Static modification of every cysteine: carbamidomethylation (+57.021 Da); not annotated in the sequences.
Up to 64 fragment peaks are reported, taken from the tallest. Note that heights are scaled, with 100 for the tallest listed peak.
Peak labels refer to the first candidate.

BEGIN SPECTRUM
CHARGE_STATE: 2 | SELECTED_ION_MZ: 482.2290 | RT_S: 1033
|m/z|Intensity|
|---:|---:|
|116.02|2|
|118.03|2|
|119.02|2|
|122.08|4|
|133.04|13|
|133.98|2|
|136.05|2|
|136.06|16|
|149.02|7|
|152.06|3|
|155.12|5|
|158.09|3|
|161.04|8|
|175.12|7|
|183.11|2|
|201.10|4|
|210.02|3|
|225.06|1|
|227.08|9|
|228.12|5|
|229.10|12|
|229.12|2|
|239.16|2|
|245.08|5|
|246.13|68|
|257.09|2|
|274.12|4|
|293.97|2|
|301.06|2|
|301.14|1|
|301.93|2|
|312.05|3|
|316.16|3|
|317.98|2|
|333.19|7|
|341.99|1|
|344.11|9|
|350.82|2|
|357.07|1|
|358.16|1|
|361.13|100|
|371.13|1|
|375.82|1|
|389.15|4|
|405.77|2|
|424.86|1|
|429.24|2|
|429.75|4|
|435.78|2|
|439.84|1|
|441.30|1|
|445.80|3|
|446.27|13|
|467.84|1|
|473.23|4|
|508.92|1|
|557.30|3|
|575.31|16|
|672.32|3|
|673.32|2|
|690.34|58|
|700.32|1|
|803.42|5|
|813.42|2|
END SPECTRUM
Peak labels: y1 +R at 175.12; y3 +SA at 333.19; y4 +L at 446.27; y5 +E at 575.31; y6 +D at 690.34; y7 +I at 803.42; b2 +CI at 274.12; b3 +D at 389.15; y1-NH3 at 158.09; y3-NH3 at 316.16; y4-NH3 at 429.24; y5-H2O at 557.30; y6-H2O at 672.32; b3-H2O at 371.13; a1 at 133.04; a2 at 246.13; p-H2O++ at 473.23; internal DE at 245.08; internal IDE at 358.16
Likeliest peptide: CIDELSAR (confident)
PTMs: only the fixed ones; Molecular formula: C38H66N12O15S; Monoisotopic mass: 962.4491 Da; Cleavages seen: 6 of 7; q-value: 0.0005; Protein: Outer dense fiber protein 1 (ODF1, Q29438); Species: Bos taurus; Order taken from the database: S6-A7

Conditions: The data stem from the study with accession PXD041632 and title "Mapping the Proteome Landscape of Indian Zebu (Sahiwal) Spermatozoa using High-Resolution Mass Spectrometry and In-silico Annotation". The sample was obtained from Bos taurus. Experimental condition: strain: Sahiwal; material: spermatozoa. Peptides were produced with trypsin as the protease. Run on maXis.